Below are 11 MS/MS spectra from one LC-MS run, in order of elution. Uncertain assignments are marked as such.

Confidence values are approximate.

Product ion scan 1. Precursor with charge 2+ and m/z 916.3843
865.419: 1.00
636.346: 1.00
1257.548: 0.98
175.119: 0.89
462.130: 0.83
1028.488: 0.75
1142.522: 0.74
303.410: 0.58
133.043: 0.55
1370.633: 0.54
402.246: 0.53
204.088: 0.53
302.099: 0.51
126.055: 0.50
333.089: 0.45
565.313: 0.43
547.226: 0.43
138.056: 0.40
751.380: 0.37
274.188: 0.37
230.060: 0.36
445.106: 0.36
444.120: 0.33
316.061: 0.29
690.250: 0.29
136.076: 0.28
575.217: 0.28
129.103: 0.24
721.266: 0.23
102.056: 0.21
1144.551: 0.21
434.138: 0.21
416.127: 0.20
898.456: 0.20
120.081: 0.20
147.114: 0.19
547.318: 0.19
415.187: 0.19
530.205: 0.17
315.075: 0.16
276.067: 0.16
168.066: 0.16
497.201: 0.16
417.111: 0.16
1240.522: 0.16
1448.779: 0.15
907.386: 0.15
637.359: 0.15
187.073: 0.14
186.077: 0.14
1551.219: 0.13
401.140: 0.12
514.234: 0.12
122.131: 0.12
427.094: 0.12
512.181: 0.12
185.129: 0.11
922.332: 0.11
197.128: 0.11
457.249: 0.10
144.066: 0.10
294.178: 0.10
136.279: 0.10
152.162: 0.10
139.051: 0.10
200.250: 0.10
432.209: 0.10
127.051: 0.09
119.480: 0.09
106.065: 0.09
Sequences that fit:
1) C(cam)N(deam)GEIDNYNDAYQVR (very strong)
Cleavages seen: 13 of 14; Order taken from the database: C1-N2
What each peak is: [(175.119, "y1"), (274.188, "y2"), (402.246, "y3"), (565.313, "y4"), (636.346, "y5"), (751.380, "y6"), (865.419, "y7"), (1028.488, "y8"), (1142.522, "y9"), (1257.548, "y10"), (1370.633, "y11"), (276.067, "b2"), (333.089, "b3"), (462.130, "b4"), (575.217, "b5"), (690.250, "b6"), (1240.522, "y10-NH3"), (315.075, "b3-H2O"), (316.061, "b3-NH3"), (444.120, "b4-H2O"), (445.106, "b4-NH3"), (133.043, "a1"), (434.138, "a4"), (907.386, "parent-H2O^2+"), (187.073, "internal GE"), (302.099, "internal N(deam)GE"), (415.187, "internal N(deam)GEI"), (102.056, "E immonium"), (136.076, "Y immonium")]

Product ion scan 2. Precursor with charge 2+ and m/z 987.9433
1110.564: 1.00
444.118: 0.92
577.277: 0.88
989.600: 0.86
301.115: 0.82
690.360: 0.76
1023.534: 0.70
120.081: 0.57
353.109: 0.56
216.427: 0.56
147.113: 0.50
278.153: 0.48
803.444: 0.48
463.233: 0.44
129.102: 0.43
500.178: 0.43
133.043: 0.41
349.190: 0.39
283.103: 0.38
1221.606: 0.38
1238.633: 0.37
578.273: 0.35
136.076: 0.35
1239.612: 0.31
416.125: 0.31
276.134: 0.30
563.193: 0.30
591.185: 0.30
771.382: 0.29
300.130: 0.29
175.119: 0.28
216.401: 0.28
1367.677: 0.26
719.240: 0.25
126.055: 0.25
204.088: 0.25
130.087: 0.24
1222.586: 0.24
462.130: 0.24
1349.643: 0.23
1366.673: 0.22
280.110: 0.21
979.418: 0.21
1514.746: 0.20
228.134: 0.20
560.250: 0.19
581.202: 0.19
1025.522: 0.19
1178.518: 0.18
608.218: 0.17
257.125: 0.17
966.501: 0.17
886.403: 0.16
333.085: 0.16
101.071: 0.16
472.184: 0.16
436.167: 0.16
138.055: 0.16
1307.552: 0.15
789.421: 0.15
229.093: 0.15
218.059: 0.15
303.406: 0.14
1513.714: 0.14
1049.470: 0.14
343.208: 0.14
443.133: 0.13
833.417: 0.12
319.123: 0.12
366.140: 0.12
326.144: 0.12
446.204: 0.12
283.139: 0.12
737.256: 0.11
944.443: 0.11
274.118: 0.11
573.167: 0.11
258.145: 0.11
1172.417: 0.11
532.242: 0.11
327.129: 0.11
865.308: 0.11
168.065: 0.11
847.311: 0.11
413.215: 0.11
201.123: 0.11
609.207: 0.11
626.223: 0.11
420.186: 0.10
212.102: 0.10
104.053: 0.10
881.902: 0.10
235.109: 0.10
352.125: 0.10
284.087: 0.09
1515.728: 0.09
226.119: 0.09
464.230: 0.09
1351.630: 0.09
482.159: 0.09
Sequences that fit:
1) EN(deam)GC(cam)FQQSGYLLNNAMK (strong)
Cleavages seen: 13 of 16; Order taken from the database: E1-C4
What each peak is: [(147.113, "y1"), (278.153, "y2"), (349.190, "y3"), (463.233, "y4"), (577.277, "y5"), (690.360, "y6"), (803.444, "y7"), (966.501, "y8"), (1023.534, "y9"), (1110.564, "y10"), (1238.633, "y11"), (1366.673, "y12"), (462.130, "b4"), (609.207, "b5"), (737.256, "b6"), (865.308, "b7"), (1172.417, "b10"), (129.102, "y1-H2O"), (130.087, "y1-NH3"), (446.204, "y4-NH3"), (560.250, "y5-NH3"), (1221.606, "y11-NH3"), (1349.643, "y12-NH3"), (284.087, "b3-H2O"), (444.118, "b4-H2O"), (591.185, "b5-H2O"), (719.240, "b6-H2O"), (847.311, "b7-H2O"), (581.202, "a5"), (979.418, "parent-NH3^2+"), (218.059, "internal GC(cam)"), (228.134, "internal LN"), (229.093, "internal NN"), (257.125, "internal QQ"), (276.134, "internal FQ"), (300.130, "internal NNA"), (333.085, "internal N(deam)GC(cam)"), (413.215, "internal LNNA"), (436.167, "internal C(cam)FQ"), (101.071, "Q immonium"), (104.053, "M immonium"), (120.081, "F immonium"), (133.043, "C(cam) immonium"), (136.076, "Y immonium"), (1367.677, "y12 isotope")]

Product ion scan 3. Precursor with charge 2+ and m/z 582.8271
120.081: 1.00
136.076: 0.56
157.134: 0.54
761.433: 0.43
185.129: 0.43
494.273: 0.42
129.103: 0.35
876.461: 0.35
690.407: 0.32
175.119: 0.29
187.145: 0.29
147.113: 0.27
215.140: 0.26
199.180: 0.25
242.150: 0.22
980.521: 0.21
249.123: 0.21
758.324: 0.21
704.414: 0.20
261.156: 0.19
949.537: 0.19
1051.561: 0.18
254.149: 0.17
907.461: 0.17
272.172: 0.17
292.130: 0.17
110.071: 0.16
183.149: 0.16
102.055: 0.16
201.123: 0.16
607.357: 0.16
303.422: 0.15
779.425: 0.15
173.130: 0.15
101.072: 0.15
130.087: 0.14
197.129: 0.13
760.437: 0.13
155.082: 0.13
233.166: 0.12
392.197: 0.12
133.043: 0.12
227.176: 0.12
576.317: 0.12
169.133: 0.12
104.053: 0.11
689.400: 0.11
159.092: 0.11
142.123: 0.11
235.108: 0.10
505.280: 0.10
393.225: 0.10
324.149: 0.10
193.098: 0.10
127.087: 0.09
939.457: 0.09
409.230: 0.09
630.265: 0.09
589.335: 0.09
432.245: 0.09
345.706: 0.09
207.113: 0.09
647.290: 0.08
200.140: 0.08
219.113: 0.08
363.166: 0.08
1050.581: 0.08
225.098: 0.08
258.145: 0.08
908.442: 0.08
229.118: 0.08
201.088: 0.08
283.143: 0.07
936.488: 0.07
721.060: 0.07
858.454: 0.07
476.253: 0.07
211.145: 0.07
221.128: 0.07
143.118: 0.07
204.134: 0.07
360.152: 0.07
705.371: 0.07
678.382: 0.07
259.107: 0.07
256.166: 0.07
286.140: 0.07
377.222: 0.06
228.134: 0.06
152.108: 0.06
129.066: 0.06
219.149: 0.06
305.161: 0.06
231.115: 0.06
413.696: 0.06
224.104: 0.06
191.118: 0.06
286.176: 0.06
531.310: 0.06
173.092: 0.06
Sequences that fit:
1) IAGYALALMNK (very strong)
Cleavages seen: 10 of 10; Order taken from the database: none
What each peak is: [(147.113, "y1"), (261.156, "y2"), (392.197, "y3"), (505.280, "y4"), (576.317, "y5"), (689.400, "y6"), (760.437, "y7"), (980.521, "y9"), (1051.561, "y10"), (185.129, "b2"), (242.150, "b3"), (476.253, "b5"), (589.335, "b6"), (129.103, "y1-H2O"), (130.087, "y1-NH3"), (157.134, "a2"), (256.166, "internal ALA"), (292.130, "internal AGY"), (363.166, "internal AGYA"), (104.053, "M immonium"), (136.076, "Y immonium")]

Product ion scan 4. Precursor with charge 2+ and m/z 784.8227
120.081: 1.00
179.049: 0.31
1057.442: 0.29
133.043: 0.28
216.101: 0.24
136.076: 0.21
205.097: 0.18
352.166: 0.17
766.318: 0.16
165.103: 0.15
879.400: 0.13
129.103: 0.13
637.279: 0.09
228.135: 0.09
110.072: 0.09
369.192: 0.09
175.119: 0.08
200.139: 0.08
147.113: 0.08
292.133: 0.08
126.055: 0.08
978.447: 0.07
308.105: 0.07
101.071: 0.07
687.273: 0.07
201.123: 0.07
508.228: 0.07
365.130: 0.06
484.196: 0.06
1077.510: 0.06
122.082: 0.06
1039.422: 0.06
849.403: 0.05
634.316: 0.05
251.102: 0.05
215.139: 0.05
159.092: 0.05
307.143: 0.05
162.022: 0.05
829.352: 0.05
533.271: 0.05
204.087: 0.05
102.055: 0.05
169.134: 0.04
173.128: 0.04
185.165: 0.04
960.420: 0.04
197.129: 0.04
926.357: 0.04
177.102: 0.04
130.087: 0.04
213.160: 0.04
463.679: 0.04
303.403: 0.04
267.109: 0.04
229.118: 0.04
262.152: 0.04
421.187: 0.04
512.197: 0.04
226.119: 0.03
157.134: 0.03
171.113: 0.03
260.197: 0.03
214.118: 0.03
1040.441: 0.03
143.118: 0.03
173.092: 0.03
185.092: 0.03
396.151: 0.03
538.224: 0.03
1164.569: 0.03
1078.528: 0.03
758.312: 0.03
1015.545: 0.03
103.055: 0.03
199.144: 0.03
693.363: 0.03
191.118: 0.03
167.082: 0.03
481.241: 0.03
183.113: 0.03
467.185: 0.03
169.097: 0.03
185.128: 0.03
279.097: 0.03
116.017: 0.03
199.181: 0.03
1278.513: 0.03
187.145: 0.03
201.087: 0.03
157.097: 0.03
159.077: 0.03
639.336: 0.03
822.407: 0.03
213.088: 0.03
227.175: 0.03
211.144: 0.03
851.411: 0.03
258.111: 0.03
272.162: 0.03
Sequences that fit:
1) FGFC(cam)PMAAHEEIC(cam) (very strong)
Cleavages seen: 8 of 12; Order taken from the database: F1-G2, P5-M6, H9-E11
What each peak is: [(179.049, "y1"), (292.133, "y2"), (687.273, "y5"), (758.312, "y6"), (829.352, "y7"), (1057.442, "y9"), (205.097, "b2"), (352.166, "b3"), (512.197, "b4"), (177.102, "a2"), (365.130, "internal GFC(cam)"), (396.151, "internal HEE"), (637.279, "internal PMAAHE"), (102.055, "E immonium"), (110.072, "H immonium"), (120.081, "F immonium"), (133.043, "C(cam) immonium")]

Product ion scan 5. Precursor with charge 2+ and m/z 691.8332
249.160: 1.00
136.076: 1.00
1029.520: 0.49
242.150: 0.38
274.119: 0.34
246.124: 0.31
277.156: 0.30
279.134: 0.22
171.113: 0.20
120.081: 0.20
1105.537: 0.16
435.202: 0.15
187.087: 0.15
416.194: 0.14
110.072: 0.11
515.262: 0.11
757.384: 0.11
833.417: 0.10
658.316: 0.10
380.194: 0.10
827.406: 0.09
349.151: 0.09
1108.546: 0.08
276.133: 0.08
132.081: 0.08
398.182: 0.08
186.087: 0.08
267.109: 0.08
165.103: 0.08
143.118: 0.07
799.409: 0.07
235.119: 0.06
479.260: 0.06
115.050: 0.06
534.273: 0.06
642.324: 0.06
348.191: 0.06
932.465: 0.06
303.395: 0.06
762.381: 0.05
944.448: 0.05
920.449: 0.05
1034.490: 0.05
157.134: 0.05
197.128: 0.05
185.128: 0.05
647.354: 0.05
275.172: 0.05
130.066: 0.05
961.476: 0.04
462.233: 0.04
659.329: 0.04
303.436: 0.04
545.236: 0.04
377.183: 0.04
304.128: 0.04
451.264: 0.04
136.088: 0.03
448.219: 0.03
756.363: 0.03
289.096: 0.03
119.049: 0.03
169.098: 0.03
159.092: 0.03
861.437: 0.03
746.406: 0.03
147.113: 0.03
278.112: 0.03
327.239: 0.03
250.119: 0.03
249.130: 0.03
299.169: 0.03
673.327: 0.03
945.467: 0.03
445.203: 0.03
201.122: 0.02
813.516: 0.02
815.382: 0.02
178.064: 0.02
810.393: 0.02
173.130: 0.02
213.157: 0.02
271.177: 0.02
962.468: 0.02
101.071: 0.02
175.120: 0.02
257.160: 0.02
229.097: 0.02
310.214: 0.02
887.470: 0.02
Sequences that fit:
1) SWFQADLVC(cam)QK picked at isotope +1 (very strong)
Cleavages seen: 9 of 10; Order taken from the database: S1-W2
What each peak is: [(147.113, "y1"), (275.172, "y2"), (435.202, "y3"), (534.273, "y4"), (647.354, "y5"), (762.381, "y6"), (833.417, "y7"), (961.476, "y8"), (1108.546, "y9"), (274.119, "b2"), (257.160, "y2-H2O"), (944.448, "y8-NH3"), (246.124, "a2"), (101.071, "Q immonium"), (120.081, "F immonium"), (159.092, "W immonium")]

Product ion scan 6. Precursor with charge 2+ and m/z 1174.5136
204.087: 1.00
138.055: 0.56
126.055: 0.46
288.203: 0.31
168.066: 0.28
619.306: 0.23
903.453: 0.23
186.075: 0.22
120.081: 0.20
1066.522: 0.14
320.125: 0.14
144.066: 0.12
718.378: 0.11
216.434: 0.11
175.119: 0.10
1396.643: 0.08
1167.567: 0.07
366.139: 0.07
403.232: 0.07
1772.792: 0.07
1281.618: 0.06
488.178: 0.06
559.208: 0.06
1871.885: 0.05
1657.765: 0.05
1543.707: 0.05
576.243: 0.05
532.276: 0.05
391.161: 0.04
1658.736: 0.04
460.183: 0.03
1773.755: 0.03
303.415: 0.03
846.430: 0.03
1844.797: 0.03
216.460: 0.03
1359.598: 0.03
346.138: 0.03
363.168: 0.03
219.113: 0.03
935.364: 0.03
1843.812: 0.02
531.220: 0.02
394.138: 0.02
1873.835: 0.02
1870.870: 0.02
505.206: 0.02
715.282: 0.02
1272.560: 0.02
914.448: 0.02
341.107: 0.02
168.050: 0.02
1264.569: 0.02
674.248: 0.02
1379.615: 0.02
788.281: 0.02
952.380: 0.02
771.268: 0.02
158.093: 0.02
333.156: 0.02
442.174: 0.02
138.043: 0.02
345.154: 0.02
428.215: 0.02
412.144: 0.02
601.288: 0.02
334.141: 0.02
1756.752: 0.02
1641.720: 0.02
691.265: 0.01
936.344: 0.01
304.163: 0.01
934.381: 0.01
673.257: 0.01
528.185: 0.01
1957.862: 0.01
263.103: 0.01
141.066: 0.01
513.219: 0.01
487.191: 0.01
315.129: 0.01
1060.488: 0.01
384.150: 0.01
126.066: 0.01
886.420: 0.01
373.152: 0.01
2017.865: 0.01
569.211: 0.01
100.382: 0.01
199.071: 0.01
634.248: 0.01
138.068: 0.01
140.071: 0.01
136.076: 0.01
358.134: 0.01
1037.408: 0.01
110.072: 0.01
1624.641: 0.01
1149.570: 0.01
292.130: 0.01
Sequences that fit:
1) GDFANAN(deam)NFDNTYGQVSEDLR (strong)
2) GDFANANN(deam)FDNTYGQVSEDLR (very weak)
Cleavages seen: 18 of 20; Order taken from the database: G1-F3
What each peak is for the leading candidate: [(175.119, "y1"), (288.203, "y2"), (403.232, "y3"), (532.276, "y4"), (619.306, "y5"), (718.378, "y6"), (846.430, "y7"), (903.453, "y8"), (1066.522, "y9"), (1167.567, "y10"), (1281.618, "y11"), (1396.643, "y12"), (1543.707, "y13"), (1657.765, "y14"), (1772.792, "y15"), (1843.812, "y16"), (1957.862, "y17"), (320.125, "b3"), (391.161, "b4"), (505.206, "b5"), (576.243, "b6"), (691.265, "b7"), (952.380, "b9"), (158.093, "y1-NH3"), (601.288, "y5-H2O"), (886.420, "y8-NH3"), (1149.570, "y10-H2O"), (1264.569, "y11-NH3"), (1379.615, "y12-NH3"), (373.152, "b4-H2O"), (487.191, "b5-H2O"), (488.178, "b5-NH3"), (559.208, "b6-NH3"), (673.257, "b7-H2O"), (674.248, "b7-NH3"), (788.281, "b8-NH3"), (934.381, "b9-H2O"), (935.364, "b9-NH3"), (292.130, "a3"), (363.168, "a4"), (333.156, "internal FAN"), (334.141, "internal DFA"), (120.081, "F immonium"), (136.076, "Y immonium")]

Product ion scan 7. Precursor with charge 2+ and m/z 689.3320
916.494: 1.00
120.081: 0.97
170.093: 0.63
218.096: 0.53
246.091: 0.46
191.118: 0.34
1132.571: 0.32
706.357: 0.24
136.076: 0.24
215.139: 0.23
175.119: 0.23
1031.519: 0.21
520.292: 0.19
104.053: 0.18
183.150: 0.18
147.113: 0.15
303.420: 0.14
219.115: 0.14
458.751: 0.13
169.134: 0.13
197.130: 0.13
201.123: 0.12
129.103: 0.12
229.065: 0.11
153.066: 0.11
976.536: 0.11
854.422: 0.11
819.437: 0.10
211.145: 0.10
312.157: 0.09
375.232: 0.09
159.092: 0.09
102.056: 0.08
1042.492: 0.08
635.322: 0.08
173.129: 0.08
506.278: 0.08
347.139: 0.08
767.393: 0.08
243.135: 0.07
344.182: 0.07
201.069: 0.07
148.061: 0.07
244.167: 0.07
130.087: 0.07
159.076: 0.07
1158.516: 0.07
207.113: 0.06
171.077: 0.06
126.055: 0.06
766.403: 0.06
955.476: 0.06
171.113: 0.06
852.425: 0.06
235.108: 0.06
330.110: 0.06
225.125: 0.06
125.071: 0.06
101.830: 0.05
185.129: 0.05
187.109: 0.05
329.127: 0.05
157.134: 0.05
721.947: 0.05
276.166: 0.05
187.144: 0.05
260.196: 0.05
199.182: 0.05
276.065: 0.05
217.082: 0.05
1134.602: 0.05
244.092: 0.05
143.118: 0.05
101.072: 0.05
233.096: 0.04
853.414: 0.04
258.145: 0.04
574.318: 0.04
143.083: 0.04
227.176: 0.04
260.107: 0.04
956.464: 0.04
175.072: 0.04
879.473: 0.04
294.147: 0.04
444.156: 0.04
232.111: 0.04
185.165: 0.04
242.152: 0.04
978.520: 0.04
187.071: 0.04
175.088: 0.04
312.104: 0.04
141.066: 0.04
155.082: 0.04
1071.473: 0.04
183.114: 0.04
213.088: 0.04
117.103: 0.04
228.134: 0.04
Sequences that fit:
1) SFTSTSNFMSIR (moderate)
What each peak is: [(175.119, "y1"), (375.232, "y3"), (506.278, "y4"), (767.393, "y6"), (854.422, "y7"), (955.476, "y8"), (1042.492, "y9"), (235.108, "b2"), (635.322, "y5-H2O"), (207.113, "a2"), (104.053, "M immonium"), (120.081, "F immonium")]

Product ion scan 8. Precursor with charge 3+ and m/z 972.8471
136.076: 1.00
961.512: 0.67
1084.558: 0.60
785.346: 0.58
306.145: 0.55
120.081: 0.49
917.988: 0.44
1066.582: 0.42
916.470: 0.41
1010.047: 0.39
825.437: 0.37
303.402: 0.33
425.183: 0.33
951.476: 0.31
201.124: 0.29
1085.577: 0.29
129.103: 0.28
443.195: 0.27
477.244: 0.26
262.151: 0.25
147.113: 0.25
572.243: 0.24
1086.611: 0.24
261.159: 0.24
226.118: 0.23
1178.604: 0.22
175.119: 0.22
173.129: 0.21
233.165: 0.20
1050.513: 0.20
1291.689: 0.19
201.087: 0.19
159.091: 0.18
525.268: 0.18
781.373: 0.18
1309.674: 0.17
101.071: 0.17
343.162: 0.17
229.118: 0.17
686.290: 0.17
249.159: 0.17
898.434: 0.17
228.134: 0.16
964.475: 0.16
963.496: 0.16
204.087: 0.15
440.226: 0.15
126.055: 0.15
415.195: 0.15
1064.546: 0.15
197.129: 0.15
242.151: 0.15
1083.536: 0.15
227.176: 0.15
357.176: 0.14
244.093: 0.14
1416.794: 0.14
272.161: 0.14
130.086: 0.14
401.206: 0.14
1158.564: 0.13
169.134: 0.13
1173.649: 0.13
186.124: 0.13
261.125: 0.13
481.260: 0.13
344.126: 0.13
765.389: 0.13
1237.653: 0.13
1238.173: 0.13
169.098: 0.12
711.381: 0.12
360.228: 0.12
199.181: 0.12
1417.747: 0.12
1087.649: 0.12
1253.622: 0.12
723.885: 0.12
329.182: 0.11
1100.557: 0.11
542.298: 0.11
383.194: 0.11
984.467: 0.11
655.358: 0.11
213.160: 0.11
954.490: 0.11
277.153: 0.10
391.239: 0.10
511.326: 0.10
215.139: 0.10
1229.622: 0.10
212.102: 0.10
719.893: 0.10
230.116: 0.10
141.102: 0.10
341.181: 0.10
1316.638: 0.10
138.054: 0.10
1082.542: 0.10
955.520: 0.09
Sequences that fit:
1) C(pyrocam)LSVENVLALGKPDKPQPAPESVLESR (moderate)
What each peak is: [(175.119, "y1"), (262.151, "y2"), (916.470, "y8"), (1084.558, "y10"), (1309.674, "y12"), (825.437, "y15^2+"), (917.988, "y17^2+"), (1010.047, "y19^2+"), (1066.582, "y20^2+"), (1237.653, "y23^2+"), (344.126, "b3"), (443.195, "b4"), (572.243, "b5"), (686.290, "b6"), (785.346, "b7"), (898.434, "b8"), (1082.542, "b10"), (401.206, "y7-H2O^2+"), (1291.689, "y12-H2O"), (425.183, "b4-H2O"), (951.476, "b9-H2O"), (1064.546, "b10-H2O"), (242.151, "internal ALG"), (341.181, "internal KPD"), (343.162, "internal VEN"), (101.071, "Q immonium")]

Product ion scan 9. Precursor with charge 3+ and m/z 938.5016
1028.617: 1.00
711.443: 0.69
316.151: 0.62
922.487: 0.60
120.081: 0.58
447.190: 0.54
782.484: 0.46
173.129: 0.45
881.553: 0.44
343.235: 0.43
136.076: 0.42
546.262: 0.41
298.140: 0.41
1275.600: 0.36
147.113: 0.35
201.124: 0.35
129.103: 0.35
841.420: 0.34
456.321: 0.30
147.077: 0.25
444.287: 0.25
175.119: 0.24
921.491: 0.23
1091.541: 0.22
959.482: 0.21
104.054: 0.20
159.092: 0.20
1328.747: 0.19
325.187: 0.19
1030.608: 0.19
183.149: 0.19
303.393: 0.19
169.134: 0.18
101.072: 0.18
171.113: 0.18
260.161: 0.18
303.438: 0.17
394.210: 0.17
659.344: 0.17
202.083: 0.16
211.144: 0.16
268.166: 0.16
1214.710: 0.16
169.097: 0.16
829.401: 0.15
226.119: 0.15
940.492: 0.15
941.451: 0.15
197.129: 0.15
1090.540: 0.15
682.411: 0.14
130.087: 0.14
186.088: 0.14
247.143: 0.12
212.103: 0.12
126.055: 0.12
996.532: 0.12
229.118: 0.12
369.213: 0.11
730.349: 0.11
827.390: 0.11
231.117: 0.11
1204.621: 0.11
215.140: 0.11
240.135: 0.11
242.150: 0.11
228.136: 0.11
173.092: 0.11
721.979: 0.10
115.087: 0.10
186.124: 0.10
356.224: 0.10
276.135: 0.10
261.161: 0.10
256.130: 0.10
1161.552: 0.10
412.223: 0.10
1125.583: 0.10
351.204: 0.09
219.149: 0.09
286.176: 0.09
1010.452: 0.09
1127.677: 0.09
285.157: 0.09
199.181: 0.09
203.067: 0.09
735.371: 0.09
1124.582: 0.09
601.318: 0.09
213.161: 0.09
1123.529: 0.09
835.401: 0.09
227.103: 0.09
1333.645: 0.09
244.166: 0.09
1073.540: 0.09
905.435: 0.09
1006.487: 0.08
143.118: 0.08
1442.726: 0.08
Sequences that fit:
1) DSLMVLSDKN(deam)GNPLNSVFVAPAVTPVK (strong)
Cleavages seen: 17 of 26; Order taken from the database: D1-S2, S7-G11, P13-L14, P21-V23, P25-V26
What each peak is: [(147.113, "y1"), (343.235, "y3"), (444.287, "y4"), (711.443, "y7"), (356.224, "y7^2+"), (782.484, "y8"), (881.553, "y9"), (1028.617, "y10"), (1127.677, "y11"), (1214.710, "y12"), (1328.747, "y13"), (203.067, "b2"), (316.151, "b3"), (447.190, "b4"), (546.262, "b5"), (659.344, "b6"), (1161.552, "b11"), (1275.600, "b12"), (129.103, "y1-H2O"), (130.087, "y1-NH3"), (298.140, "b3-H2O"), (835.401, "b16-NH3^2+"), (1091.541, "b21-H2O^2+"), (143.118, "internal VA-CO"), (169.097, "internal AP"), (169.134, "internal PV-CO"), (171.113, "internal VA"), (173.129, "internal SL-CO"), (183.149, "internal PL-CO"), (197.129, "internal PV"), (201.124, "internal SL"), (202.083, "internal NS"), (211.144, "internal PL"), (212.103, "internal NP"), (213.161, "internal VL"), (219.149, "internal VF-CO"), (228.136, "internal LN"), (231.117, "internal MV"), (240.135, "internal APA"), (247.143, "internal VF"), (268.166, "internal VAP"), (325.187, "internal NPL"), (369.213, "internal PAVT"), (412.223, "internal PLNS"), (104.054, "M immonium"), (120.081, "F immonium")]

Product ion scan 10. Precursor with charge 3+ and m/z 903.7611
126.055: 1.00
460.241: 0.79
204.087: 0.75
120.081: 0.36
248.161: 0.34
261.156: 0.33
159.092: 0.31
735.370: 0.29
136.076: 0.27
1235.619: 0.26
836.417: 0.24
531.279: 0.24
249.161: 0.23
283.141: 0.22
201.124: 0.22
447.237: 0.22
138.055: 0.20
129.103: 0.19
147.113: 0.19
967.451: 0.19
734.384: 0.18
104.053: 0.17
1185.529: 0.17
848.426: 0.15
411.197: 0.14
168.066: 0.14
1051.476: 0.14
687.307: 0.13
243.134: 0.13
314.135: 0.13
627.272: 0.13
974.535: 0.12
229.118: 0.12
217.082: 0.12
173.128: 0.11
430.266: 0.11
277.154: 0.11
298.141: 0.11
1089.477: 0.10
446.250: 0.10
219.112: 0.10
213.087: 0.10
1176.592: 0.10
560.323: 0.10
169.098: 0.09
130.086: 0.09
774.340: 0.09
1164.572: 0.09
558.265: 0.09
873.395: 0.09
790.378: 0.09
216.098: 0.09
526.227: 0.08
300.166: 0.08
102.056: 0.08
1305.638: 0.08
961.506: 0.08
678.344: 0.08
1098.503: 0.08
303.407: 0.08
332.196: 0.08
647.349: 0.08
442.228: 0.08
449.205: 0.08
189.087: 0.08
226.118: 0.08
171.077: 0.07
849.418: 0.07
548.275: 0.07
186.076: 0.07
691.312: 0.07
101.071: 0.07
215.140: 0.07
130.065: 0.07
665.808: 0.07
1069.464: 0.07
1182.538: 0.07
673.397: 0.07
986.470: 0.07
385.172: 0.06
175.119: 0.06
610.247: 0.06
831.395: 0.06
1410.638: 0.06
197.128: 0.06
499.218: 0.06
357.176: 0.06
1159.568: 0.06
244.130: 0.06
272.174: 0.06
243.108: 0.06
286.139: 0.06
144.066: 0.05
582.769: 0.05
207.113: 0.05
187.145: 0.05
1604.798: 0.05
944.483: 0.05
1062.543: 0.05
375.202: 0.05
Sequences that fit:
1) YLGDVDATM(ox)SILDISMMTGFAPDTK picked at isotope +1 (very strong)
Cleavages seen: 16 of 24; Order taken from the database: Y1-L2, G3-D4, D6-S10, L12-D13, P22-D23
What each peak is: [(147.113, "y1"), (248.161, "y2"), (460.241, "y4"), (531.279, "y5"), (678.344, "y6"), (735.370, "y7"), (836.417, "y8"), (967.451, "y9"), (1098.503, "y10"), (1185.529, "y11"), (277.154, "b2"), (449.205, "b4"), (548.275, "b5"), (1069.464, "b10"), (1182.538, "b11"), (1410.638, "b13"), (129.103, "y1-H2O"), (130.086, "y1-NH3"), (442.228, "y4-H2O"), (249.161, "a2"), (286.139, "internal LGD"), (314.135, "internal PDT"), (385.172, "internal APDT"), (104.053, "M immonium"), (120.081, "F immonium"), (136.076, "Y immonium")]

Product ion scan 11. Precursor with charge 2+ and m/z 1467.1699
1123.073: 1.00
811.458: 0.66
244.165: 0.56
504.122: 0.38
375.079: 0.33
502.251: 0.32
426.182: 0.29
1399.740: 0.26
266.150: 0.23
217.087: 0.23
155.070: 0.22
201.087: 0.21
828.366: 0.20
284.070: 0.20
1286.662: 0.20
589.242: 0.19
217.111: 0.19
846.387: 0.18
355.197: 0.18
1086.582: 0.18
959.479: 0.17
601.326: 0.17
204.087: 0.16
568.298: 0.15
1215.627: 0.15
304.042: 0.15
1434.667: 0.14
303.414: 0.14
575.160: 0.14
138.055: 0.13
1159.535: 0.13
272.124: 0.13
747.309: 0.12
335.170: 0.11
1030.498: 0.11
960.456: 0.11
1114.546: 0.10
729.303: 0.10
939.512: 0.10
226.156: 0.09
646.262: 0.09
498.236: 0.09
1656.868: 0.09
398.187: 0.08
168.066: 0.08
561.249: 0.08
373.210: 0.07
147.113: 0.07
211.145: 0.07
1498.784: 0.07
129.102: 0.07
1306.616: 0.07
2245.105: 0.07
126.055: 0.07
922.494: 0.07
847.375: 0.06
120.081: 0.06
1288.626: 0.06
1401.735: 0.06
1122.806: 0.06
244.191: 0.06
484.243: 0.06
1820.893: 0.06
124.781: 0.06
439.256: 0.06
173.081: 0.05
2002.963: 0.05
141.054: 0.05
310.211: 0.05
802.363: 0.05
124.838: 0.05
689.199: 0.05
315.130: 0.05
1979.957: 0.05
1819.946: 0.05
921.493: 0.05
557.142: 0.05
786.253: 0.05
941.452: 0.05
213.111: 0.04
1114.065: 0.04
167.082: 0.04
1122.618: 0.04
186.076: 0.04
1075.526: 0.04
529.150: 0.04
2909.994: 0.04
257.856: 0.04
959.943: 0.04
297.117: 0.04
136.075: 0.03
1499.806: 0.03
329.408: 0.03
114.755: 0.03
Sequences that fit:
1) C(pyrocam)C(cam)AEANPPAC(cam)YGTVLAEFQPLVEEPK (strong)
Cleavages seen: 20 of 25; Order taken from the database: C1-C2, P8-A9, G12-V14, P20-L21
What each peak is: [(147.113, "y1"), (244.165, "y2"), (373.210, "y3"), (502.251, "y4"), (601.326, "y5"), (811.458, "y7"), (939.512, "y8"), (1086.582, "y9"), (1215.627, "y10"), (1286.662, "y11"), (1399.740, "y12"), (1656.868, "y15"), (1819.946, "y16"), (1979.957, "y17"), (2245.105, "y20"), (1123.073, "y20^2+"), (304.042, "b2"), (375.079, "b3"), (504.122, "b4"), (575.160, "b5"), (689.199, "b6"), (786.253, "b7"), (129.102, "y1-H2O"), (226.156, "y2-H2O"), (355.197, "y3-H2O"), (484.243, "y4-H2O"), (921.493, "y8-H2O"), (922.494, "y8-NH3"), (1114.065, "y20-H2O^2+"), (1114.546, "y20-NH3^2+"), (557.142, "b5-H2O"), (201.087, "internal AE"), (211.145, "internal PL"), (266.150, "internal PPA"), (272.124, "internal AEA"), (297.117, "internal EAN-H2O"), (310.211, "internal PLV"), (315.130, "internal EAN"), (426.182, "internal PPAC(cam)"), (439.256, "internal PLVE"), (568.298, "internal PLVEE"), (589.242, "internal PPAC(cam)Y"), (646.262, "internal PPAC(cam)YG"), (120.081, "F immonium"), (136.075, "Y immonium")]

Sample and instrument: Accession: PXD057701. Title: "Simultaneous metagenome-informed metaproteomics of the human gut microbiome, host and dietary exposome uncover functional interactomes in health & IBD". Species listed for the study: Homo sapiens and Mus musculus. Cleavage enzyme: trypsin. The fragmentation method was HCD.